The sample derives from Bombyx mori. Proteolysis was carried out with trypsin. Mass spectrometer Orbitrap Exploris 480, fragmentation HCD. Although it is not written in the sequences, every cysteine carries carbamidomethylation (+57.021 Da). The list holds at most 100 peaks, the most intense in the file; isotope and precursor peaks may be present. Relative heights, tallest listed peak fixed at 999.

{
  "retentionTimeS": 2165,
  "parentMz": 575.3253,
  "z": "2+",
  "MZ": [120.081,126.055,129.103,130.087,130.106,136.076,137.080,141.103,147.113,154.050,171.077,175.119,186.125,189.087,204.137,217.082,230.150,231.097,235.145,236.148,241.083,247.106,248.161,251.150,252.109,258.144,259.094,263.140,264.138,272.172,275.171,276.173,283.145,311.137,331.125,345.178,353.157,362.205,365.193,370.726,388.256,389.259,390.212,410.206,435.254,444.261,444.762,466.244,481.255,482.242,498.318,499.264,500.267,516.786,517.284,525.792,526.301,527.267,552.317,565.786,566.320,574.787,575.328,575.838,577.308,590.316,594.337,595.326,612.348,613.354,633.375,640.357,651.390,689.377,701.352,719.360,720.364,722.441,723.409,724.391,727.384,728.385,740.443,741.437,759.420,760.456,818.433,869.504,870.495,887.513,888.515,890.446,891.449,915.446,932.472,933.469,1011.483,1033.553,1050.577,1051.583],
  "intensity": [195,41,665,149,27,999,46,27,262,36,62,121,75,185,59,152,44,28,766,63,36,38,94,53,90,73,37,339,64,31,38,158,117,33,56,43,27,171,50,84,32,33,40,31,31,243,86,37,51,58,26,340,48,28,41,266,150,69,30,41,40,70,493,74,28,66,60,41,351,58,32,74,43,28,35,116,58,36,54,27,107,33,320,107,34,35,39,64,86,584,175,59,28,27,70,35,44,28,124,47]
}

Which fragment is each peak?
ion	m/z
y1+	147.113
y2+	248.161
y3+	362.205
y4+	499.264
y5+	612.348
y6+	740.443
y6++	370.726
y7+	887.513
y7++	444.261
y8+	1050.577
y8++	525.792
b2+	263.140
b3+	410.206
b5+	651.390
y1-H2O+	129.103
y1-NH3+	130.087
y2-H2O+	230.150
y3-NH3+	345.178
y4-H2O+	481.255
y4-NH3+	482.242
y5-H2O+	594.337
y5-NH3+	595.326
y7-H2O+	869.504
y7-H2O++	435.254
y8-NH3+	1033.553
y8-H2O++	516.786
b5-H2O+	633.375
a2+	235.145
precursor-H2O++	566.320
precursor++	575.328
int IH	251.150
int HN	252.109
int FK	276.173
int HNT	353.157
int IHN	365.193
int FKI	389.259
int IHNT	466.244
int YFKI	552.317
imm F	120.081
imm Y	136.076
y1-H2O+ isotope	130.106
imm Y isotope	137.080
a2+ isotope	236.148
y7++ isotope	444.762
y4+ isotope	500.267
y5+ isotope	613.354
y7+ isotope	888.515
y8+ isotope	1051.583

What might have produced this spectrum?
- VYFKIHNTK (prob. 99%)
Likely interfering peptide: SENVESDLQK (2+, m/z 574.78): b2+ 217.082, y2+ 275.171, b3+ 331.125, y3+ 388.256, y5+ 590.316, y6+ 719.360, y7+ 818.433, y8+ 932.472